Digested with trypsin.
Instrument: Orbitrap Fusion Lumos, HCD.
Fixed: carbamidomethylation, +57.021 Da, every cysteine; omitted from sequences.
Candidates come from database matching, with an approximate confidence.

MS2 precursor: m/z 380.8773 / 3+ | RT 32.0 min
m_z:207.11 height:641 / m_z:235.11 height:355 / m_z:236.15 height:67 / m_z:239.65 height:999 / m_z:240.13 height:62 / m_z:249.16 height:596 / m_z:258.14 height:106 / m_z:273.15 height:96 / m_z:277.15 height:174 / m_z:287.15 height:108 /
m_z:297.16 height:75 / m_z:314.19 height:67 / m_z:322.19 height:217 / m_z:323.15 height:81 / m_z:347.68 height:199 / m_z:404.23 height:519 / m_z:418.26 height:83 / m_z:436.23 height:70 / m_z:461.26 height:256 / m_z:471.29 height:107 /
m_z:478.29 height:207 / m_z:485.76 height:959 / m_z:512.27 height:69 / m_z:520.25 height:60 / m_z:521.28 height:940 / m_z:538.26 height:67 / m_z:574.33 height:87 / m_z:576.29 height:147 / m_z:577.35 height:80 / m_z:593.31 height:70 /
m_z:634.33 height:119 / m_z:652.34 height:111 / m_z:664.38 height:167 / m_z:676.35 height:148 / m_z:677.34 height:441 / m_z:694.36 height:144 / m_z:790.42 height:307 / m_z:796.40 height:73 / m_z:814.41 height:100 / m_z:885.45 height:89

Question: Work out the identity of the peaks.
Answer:
y3 2+	239.65
y7 2+	485.76
y8 2+	521.28
internal AY-CO	207.11
internal YL-CO	249.16
y6 2+	404.23
y5-NH3	677.34
internal AY	235.11
y6-NH3	790.42
y3-NH3	461.26
y3	478.29
y5 2+	347.68
internal YL	277.15
y5-H2O	676.35
y4-NH3	576.29
y5	694.36
y4 2+	297.16
y4	593.31
y8-H2O 2+	512.27
y2-NH3	314.19
internal TDFR	520.25

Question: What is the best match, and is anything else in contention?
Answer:
1. VAYLTDFRR | confident

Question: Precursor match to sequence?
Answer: We calculate m/z 380.8769, so the error is +1.2 ppm.